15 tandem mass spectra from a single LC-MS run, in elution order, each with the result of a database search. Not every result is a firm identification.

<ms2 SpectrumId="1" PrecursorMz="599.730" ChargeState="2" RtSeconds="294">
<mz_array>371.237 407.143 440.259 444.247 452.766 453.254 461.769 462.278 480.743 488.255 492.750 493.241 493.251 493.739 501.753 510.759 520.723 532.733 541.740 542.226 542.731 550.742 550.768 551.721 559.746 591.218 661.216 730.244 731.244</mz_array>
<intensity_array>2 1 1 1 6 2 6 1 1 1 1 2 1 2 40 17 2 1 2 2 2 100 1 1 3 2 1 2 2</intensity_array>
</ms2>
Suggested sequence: S[+79.9663]RT[+79.9663]RS[+79.9663]PVR (confidence 0.65); alternatively other (confidence 0.35)
Explained peaks: precursor-98(2+) at 550.742, precursor-17(2+) at 591.218, y3 at 371.237, b5-98 at 730.244, b3-98 at 407.143, y4-98 at 440.259, b4 at 661.216

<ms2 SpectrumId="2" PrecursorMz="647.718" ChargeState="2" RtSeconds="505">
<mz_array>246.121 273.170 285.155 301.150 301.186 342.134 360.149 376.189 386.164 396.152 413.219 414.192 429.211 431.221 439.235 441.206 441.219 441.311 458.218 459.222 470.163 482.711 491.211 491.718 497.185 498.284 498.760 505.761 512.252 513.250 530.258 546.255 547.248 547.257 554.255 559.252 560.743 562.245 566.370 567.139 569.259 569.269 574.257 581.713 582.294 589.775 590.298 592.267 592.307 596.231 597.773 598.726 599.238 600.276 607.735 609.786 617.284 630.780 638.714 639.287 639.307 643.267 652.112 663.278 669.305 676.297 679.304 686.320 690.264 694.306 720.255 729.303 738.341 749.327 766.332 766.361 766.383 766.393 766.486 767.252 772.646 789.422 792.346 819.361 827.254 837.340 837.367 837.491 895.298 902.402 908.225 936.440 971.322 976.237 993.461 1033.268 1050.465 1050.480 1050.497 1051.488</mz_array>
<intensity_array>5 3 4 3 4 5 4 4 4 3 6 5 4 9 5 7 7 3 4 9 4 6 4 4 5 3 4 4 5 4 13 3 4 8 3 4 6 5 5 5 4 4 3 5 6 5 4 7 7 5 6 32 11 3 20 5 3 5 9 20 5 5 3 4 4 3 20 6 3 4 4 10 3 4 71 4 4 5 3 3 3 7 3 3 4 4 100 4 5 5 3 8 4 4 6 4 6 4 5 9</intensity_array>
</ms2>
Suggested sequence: none found

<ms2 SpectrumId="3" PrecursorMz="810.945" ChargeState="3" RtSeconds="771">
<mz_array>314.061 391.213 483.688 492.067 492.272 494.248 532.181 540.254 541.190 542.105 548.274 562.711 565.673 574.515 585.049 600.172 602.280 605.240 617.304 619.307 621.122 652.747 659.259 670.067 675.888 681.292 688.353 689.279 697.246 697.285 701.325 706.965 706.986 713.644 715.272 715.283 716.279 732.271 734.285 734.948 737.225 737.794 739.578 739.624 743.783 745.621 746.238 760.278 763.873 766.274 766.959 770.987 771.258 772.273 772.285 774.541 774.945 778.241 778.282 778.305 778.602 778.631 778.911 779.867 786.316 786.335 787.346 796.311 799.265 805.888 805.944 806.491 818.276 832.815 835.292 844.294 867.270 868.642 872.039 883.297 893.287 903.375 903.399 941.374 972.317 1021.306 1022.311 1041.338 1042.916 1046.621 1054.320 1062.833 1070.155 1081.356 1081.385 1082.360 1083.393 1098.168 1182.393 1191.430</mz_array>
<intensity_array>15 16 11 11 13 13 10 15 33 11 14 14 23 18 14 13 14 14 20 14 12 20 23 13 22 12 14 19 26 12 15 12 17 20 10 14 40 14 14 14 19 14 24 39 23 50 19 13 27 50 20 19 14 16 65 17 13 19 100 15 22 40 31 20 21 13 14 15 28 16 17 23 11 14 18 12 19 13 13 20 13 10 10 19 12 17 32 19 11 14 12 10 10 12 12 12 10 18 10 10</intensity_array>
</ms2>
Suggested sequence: HLDGEEDGSS[+79.9663]DQS[+79.9663]QAS[+79.9663]GTTGGR (confidence 0.50); alternatively HLDGEEDGS[+79.9663]SDQS[+79.9663]QAS[+79.9663]GTTGGR (confidence 0.30); alternatively other (confidence 0.20)
The fragments leave the site open.
Explained peaks (best match): precursor-98(3+) at 778.282, y10(2+) at 541.190, y13-98(2+) at 697.246, y8 at 786.316, y7-98 at 617.304, y13-18(2+) at 737.225, y13(2+) at 746.238, y16-17(2+) at 867.270, b18(2+) at 1021.306, b7 at 796.311, b7-18 at 778.305, b11-98(2+) at 562.711, y6 at 548.274, b16-98(2+) at 893.287, b18-98(2+) at 972.317, b6 at 681.292, y10 at 1081.385, b19-18(2+) at 1062.833, y11-18 at 1191.430, y10-18(2+) at 532.181, y7 at 715.272

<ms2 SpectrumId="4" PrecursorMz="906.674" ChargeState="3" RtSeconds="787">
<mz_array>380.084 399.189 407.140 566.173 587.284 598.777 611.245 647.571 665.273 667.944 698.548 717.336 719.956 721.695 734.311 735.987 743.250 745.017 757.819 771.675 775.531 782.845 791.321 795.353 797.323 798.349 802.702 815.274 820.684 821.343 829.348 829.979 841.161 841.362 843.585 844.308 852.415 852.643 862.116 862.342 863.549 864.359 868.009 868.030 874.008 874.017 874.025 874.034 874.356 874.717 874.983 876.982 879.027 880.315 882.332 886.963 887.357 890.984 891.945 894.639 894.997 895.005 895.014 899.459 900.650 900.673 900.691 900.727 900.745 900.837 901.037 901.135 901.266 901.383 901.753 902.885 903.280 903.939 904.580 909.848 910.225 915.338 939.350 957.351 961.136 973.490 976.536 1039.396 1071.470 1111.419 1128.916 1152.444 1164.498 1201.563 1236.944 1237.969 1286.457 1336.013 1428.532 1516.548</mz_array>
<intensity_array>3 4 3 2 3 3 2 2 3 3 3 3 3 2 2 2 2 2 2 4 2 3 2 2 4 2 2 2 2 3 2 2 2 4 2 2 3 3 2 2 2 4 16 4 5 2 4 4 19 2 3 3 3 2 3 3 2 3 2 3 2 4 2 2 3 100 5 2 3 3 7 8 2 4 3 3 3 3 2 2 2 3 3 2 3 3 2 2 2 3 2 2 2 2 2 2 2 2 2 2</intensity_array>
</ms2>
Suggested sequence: ETS[+79.9663]VS[+79.9663]KEDTDHEEKAS[+79.9663]NEDVTK (confidence 0.15); alternatively ET[+79.9663]SVS[+79.9663]KEDTDHEEKAS[+79.9663]NEDVTK (confidence 0.05); alternatively ETS[+79.9663]VSKEDT[+79.9663]DHEEKAS[+79.9663]NEDVTK (confidence 0.05); alternatively other (confidence 0.75)
The fragments leave the site open.
Explained peaks (best match): precursor-18(3+) at 900.673, b4-98 at 399.189, b7-18 at 903.280, y18(2+) at 1111.419, y9-98 at 973.490, b3-18 at 380.084, b15-17(2+) at 915.338, y11(2+) at 665.273, precursor-98(3+) at 874.017, y20(3+) at 829.979, y9 at 1071.470, b13-18(2+) at 815.274, y13(2+) at 791.321, b5-98 at 566.173, y19-17(2+) at 1152.444, b21(2+) at 1286.457, b9-98 at 1039.396

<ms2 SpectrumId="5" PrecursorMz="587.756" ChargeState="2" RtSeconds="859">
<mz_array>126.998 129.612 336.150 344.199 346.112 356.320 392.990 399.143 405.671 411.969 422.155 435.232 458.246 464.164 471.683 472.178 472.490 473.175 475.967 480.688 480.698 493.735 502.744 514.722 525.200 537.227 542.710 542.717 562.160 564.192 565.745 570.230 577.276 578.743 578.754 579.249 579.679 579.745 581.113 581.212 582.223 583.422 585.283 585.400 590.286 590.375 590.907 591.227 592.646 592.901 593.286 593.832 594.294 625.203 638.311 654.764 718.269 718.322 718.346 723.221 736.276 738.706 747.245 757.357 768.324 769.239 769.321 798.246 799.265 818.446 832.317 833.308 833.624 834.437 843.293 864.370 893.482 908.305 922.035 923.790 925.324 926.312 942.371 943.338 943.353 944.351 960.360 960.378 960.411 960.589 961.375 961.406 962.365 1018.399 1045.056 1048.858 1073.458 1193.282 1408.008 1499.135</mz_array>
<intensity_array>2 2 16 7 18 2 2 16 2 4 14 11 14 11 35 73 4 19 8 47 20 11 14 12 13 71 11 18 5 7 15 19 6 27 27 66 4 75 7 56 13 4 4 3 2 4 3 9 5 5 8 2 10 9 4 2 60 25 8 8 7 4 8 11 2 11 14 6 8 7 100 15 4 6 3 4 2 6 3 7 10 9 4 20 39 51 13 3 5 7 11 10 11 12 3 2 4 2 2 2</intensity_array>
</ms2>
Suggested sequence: TLQNHYY[+79.9663]R (confidence 0.85); alternatively TLQNHY[+79.9663]YR (confidence 0.10)
The fragments leave the site open.
Explained peaks (best match): y5 at 832.317, y6-17(2+) at 472.178, y7(2+) at 537.227, precursor-17(2+) at 579.249, y4 at 718.269, y3 at 581.212, y6(2+) at 480.688, y6-17 at 943.353, precursor-18(2+) at 578.754, b6 at 757.357, b5 at 594.294, y3-17 at 564.192, b5-17 at 577.276, y7 at 1073.458, y6 at 960.378

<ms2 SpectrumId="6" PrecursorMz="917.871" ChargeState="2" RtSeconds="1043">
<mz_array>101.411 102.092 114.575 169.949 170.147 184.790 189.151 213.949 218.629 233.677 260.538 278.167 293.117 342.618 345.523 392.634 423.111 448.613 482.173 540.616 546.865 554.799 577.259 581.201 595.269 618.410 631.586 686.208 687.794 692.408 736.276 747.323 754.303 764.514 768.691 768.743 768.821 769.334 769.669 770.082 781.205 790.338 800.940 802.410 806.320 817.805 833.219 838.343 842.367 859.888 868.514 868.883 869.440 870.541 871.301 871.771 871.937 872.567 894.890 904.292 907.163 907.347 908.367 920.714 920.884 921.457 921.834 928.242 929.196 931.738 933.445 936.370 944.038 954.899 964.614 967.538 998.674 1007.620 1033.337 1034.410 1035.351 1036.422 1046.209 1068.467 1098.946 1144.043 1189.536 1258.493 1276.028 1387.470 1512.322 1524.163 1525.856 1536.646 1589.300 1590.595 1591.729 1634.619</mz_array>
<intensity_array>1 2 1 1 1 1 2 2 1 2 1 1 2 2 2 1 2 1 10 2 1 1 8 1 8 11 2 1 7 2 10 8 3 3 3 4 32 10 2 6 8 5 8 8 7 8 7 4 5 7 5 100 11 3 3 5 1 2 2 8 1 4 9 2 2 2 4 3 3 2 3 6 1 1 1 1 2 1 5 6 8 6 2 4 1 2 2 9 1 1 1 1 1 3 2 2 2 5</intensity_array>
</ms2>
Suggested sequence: none found

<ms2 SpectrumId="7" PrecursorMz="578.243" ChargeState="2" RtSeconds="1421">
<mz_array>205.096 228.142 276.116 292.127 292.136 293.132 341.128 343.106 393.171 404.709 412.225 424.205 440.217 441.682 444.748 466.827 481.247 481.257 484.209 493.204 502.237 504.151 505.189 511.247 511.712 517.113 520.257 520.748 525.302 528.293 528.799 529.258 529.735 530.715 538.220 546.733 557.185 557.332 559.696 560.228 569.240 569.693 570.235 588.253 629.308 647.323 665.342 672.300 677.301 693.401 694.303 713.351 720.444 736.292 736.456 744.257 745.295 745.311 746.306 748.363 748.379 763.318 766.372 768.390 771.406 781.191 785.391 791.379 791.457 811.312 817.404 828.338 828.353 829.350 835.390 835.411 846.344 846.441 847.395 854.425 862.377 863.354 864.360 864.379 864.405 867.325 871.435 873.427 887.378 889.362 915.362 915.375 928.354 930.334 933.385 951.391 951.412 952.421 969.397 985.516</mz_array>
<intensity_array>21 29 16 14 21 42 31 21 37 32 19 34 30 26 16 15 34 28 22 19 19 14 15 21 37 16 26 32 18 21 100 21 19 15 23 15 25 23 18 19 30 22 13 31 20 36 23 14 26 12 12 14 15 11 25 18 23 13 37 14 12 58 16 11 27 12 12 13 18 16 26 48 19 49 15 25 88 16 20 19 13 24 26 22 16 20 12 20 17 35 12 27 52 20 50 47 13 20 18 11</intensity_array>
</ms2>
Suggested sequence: ARPSS[+79.9663]PSTSW (confidence 0.95)
Explained peaks: b8-18 at 846.344, b7 at 763.318, y8 at 928.354, b9-18 at 933.385, b9 at 951.391, y3 at 393.171, b5-98 at 481.247, precursor-18(2+) at 569.240, b2 at 228.142, b8 at 864.360, b7-98 at 665.342, y1 at 205.096, precursor-98(2+) at 529.258, b4 at 412.225, y6 at 744.257, b8-98 at 766.372, internal STS at 276.116, y2 at 292.127, b7-18 at 745.311

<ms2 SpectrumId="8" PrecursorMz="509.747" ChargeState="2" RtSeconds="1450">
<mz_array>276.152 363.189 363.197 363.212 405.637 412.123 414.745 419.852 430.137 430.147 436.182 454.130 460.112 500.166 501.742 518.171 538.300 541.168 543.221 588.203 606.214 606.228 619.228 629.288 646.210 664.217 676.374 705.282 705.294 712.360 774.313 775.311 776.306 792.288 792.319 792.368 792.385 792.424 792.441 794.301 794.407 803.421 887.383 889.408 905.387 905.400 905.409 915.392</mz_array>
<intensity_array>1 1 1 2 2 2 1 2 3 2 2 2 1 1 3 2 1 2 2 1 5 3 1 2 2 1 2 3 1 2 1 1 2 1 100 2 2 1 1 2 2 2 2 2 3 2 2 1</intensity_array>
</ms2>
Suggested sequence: LISVY[+79.9663]SEK (confidence 0.99)
Explained peaks: y6 at 792.319, y4 at 606.214, y5 at 705.282, internal SVY[+79.9663] at 430.137, y7-18 at 887.383, y7 at 905.400, internal ISVY[+79.9663] at 543.221, internal SVY[+79.9663]-18 at 412.123, y2 at 276.152, y4-18 at 588.203, y3 at 363.189, internal Y[+79.9663]SE at 460.112, y6-18 at 774.313

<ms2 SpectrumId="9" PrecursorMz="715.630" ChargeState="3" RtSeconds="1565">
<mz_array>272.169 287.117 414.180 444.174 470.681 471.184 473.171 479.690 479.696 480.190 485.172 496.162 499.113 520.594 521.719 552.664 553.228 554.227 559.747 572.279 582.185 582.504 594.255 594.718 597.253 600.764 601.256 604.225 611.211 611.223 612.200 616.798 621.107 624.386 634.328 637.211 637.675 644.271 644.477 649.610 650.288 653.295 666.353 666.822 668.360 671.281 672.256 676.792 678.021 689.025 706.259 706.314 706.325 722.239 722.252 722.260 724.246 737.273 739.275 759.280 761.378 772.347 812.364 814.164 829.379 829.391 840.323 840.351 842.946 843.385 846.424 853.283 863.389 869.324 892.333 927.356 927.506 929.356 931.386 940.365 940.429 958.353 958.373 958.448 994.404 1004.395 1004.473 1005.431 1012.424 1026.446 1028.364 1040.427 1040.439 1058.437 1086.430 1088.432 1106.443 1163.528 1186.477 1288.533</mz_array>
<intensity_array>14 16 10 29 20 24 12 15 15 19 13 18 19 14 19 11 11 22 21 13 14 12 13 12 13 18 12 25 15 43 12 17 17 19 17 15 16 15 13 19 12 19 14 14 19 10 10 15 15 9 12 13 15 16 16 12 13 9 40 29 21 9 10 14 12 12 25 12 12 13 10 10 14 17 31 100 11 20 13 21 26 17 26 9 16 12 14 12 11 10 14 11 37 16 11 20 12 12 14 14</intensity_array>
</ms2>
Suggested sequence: QPEDDSSQAFIST[+79.9663]QN[+0.9840]GSPR (confidence 0.30); alternatively other (confidence 0.70)
Explained peaks: y8 at 927.356, y9 at 1040.439, b7 at 759.280, b9 at 958.373, y7 at 840.323, b9-18 at 940.365, b8-18 at 869.324, b12-17 at 1288.533, y2 at 272.169, y10(2+) at 594.255, y8-98 at 829.379

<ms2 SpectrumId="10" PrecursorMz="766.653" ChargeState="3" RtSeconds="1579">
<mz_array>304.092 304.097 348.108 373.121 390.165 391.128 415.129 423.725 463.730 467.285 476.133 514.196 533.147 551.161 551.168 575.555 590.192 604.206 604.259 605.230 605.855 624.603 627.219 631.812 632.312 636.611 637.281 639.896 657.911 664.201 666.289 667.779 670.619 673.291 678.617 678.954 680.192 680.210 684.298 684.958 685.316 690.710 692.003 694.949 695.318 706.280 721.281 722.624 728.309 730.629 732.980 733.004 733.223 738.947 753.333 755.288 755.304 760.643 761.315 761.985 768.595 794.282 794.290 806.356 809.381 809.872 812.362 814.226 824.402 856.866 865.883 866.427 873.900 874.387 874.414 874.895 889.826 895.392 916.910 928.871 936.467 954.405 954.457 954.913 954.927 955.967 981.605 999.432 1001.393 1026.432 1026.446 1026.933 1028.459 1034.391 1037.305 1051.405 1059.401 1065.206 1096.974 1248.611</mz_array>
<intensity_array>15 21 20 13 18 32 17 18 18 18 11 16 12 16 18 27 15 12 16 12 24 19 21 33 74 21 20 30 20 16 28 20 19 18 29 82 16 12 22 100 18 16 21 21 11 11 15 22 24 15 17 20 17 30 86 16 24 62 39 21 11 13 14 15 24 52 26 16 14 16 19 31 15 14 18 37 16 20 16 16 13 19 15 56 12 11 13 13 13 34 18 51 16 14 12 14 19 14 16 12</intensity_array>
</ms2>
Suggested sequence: unknown

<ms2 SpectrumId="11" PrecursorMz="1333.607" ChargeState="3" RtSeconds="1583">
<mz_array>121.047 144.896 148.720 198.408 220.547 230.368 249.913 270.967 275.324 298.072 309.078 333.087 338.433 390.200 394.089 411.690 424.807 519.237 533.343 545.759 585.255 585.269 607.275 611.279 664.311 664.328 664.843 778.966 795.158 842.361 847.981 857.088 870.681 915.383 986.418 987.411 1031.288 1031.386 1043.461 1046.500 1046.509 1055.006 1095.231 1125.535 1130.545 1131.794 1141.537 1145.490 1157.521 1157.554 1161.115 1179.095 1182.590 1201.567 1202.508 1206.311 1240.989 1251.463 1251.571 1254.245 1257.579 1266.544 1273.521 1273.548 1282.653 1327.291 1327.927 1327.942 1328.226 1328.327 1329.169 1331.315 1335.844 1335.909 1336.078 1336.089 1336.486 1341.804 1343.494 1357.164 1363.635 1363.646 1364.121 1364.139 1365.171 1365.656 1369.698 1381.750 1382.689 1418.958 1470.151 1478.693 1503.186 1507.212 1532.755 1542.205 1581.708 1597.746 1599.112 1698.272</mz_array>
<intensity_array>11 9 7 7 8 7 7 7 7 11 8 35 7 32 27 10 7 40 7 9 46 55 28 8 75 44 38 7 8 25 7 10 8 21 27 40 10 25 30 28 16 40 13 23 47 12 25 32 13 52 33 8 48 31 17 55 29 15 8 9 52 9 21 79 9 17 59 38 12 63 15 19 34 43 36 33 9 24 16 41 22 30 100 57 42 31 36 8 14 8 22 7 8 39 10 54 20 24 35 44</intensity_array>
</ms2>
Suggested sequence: NVQQDNSEAGTQ[+0.9840]PQVQTDAQQTSQSPPSPELTSEENK (confidence 0.40); alternatively NVQQDNSEAGTQPQVQTDAQQTSQSPPSPELTSEENK isolated at M+1 (confidence 0.10); alternatively NVQQDNSEAGTQPQ[+0.9840]VQTDAQQTSQSPPSPELTSEENK (confidence 0.05); alternatively NVQQDNSEAGTQPQVQTDAQQTSQ[+0.9840]SPPSPELTSEENK (confidence 0.05); alternatively other (confidence 0.40)
Explained peaks (best match): precursor-17(3+) at 1327.927, y25(2+) 13C at 1364.139, b5 at 585.269, y12(2+) at 664.328, y4 at 519.237, y28(2+) at 1507.212, y3 at 390.200, y22(2+) at 1201.567, y25(2+) at 1363.646, y11-17(2+) at 607.275, y9 at 1046.500, b9 at 986.418, y27-17(2+) at 1470.151, b8 at 915.383, b12 at 1273.521, y27(2+) at 1478.693

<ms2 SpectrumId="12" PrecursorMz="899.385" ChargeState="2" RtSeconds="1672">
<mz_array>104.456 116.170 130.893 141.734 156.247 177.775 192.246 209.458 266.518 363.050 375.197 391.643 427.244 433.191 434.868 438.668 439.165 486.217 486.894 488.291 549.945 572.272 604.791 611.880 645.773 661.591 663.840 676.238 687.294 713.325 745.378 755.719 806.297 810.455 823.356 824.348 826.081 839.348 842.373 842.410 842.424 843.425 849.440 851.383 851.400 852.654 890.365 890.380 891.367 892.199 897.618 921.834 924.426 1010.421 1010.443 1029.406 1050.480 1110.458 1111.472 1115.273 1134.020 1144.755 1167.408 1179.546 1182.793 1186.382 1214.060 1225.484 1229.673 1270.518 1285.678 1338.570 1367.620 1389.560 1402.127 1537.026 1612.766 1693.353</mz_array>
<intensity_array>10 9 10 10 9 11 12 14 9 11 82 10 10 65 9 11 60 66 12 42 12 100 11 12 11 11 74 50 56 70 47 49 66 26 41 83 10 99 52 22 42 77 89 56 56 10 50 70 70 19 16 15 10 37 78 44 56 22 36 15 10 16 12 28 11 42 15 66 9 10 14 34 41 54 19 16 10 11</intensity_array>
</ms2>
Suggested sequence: ENSQLDTS[+79.9663]PPC[+57.0215]LGGNK isolated at M+1 (confidence 0.50); alternatively ENSQLDT[+79.9663]SPPC[+57.0215]LGGNK isolated at M+1 (confidence 0.05); alternatively other (confidence 0.45)
The fragments leave the site open.
Explained peaks (best match): b5 at 572.272, y4 at 375.197, y8 13C at 843.425, y11 at 1225.484, b6 at 687.294, precursor-17(2+) at 890.365, y7 at 745.378, y5 at 488.291, y8 at 842.424, y12 at 1338.570, y10 at 1110.458

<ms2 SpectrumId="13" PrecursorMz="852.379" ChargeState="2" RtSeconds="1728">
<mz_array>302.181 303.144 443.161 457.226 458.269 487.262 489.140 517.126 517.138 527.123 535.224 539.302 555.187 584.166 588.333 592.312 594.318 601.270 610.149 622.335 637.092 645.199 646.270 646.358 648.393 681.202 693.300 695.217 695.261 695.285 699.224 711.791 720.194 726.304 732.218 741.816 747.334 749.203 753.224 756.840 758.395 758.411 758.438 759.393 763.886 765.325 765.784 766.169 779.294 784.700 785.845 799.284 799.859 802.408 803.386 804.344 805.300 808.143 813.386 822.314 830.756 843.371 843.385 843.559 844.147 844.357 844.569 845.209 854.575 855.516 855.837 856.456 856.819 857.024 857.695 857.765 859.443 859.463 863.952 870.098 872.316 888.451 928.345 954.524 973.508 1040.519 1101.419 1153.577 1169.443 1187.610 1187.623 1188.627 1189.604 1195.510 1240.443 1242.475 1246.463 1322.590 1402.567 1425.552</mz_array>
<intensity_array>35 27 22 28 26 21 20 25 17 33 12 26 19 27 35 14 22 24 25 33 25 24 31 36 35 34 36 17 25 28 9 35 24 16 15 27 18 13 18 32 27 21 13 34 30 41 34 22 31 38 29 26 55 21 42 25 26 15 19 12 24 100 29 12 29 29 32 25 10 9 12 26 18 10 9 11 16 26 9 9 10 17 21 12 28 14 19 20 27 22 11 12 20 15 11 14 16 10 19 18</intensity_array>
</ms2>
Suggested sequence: DSAY[+79.9663]QSITHYRPVS (confidence 0.80); alternatively DS[+79.9663]AYQSITHYRPVS (confidence 0.20)
The fragments leave the site open.
Explained peaks (best match): precursor-18(2+) at 843.371, b13(2+) at 799.859, precursor-98(2+) at 803.386, y13-18(2+) at 785.845, y6 at 758.395, b12-17(2+) at 741.816, y4 at 458.269, b5 at 645.199, y10(2+) at 594.318, b8-18 at 928.345, a4 at 489.140, b11 at 1402.567, b4 at 517.138, y7 at 859.443, b10 at 1246.463, b6 at 732.218, y8-18 at 954.524, y10 13C at 1188.627, y10 at 1187.623

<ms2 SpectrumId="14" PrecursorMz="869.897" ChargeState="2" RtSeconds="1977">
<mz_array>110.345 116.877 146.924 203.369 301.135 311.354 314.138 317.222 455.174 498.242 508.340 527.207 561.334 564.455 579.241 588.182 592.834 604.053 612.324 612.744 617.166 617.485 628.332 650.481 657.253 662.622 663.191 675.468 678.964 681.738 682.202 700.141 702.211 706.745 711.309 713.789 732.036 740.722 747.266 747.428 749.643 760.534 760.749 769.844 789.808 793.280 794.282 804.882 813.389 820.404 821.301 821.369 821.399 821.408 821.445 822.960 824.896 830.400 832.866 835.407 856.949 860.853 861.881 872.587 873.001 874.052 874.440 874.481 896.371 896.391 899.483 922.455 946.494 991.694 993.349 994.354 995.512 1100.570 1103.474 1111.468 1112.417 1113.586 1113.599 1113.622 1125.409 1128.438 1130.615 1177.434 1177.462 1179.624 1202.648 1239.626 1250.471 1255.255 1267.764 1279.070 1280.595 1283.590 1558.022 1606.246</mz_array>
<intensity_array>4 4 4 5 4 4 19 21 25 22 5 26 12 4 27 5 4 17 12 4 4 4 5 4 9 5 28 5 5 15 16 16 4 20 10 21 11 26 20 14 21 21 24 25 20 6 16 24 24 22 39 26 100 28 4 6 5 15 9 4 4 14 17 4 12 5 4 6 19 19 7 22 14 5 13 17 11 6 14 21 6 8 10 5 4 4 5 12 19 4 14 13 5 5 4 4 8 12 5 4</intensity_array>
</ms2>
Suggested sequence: AEAEGS[+79.9663]PAAEPSPFLGK isolated at M+1 (confidence 0.45); alternatively other (confidence 0.55)
Explained peaks: b6-98 at 527.207, precursor-98(2+) at 820.404, y3 at 317.222, b10 13C at 994.354, b8 13C at 794.282, b10 at 993.349, y13-98 at 1239.626, b12 at 1177.434, y5 at 561.334, y11 at 1113.599, y12 at 1280.595, y8 at 874.481, b8 at 793.280

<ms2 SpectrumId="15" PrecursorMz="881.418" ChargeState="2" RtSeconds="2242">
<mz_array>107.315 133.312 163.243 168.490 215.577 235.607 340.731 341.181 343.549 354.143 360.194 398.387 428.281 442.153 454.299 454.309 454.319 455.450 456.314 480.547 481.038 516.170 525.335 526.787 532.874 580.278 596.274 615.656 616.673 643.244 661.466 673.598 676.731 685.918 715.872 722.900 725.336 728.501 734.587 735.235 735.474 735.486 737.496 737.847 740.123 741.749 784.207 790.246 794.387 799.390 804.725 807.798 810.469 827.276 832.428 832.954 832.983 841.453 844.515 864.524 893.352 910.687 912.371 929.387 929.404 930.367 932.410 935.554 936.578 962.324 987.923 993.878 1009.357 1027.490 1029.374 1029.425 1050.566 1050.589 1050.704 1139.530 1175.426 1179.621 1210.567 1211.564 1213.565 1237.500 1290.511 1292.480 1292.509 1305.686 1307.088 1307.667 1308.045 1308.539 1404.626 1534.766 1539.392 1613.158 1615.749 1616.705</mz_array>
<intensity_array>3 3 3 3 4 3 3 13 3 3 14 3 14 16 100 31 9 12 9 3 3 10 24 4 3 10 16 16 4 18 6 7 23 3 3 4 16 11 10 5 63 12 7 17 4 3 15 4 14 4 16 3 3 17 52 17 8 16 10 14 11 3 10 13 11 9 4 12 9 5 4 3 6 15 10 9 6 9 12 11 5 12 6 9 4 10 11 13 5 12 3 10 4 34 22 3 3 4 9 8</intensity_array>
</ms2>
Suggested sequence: SSIAGS[+79.9663]EDAEPLAPPIK (confidence 0.45); alternatively S[+79.9663]SIAGSEDAEPLAPPIK (confidence 0.35); alternatively SS[+79.9663]IAGSEDAEPLAPPIK (confidence 0.20)
The fragments leave the site open.
Explained peaks (best match): y4 at 454.299, y7 at 735.474, precursor-98(2+) at 832.428, b13 at 1308.539, y5 at 525.335, b8 at 827.276, y14(2+) at 737.847, y15(2+) at 794.387, y8 at 864.524, b10-98 at 929.387, b4-18 at 341.181, y9 at 935.554, y11 at 1179.621, y13-98 at 1305.686, b13-18 at 1290.511, b12-98 at 1139.530, b12 at 1237.500, y10 at 1050.589, b13-98 13C at 1211.564, b16 at 1615.749, b10-18 at 1009.357, b13-98 at 1210.567

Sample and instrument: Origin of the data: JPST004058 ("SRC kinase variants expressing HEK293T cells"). Source organism: Homo sapiens. HEK293T cells expressing GFP-fused SRC kinase domain variants were compared with GFP-only control cells. Phosphopeptides were enriched and analysed by phosphoproteomics to study the effects of the variants. Experimental condition: strain: HEK293T; material: cell lysate; extract: TiO2 phosphopeptide enrichment. The protein sample was treated with trypsin for digestion.